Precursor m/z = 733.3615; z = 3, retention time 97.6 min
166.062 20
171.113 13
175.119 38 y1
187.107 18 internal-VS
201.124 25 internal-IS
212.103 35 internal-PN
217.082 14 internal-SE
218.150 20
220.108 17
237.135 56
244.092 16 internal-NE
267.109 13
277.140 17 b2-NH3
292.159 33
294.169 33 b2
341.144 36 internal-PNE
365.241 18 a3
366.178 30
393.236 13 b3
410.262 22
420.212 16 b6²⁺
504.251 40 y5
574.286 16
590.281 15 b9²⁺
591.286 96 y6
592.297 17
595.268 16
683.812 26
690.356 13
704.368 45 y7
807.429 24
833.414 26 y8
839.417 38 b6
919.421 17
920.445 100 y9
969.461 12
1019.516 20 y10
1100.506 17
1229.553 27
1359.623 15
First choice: HRVW(+31.99)LDPNEVSEISGANSR
Conf.: 85%
Competing matches: nothing close
PTMs: dioxidation on W4 | Formula: C92H144N30O33 | Monoisotopic mass: 2197.0512 Da | Precursor error: +5.2 ppm | Explained intensity: 61% | Bond coverage: 10 of 18 | Protein match: Large ribosomal subunit protein eL19 (rpl-19, O02639)

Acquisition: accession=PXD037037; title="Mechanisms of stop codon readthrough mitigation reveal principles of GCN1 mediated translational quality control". Organisms in this study: Caenorhabditis elegans and Homo sapiens. Protein digestion was performed with trypsin. Instrument used: Q Exactive HF. Fragmentation used: HCD.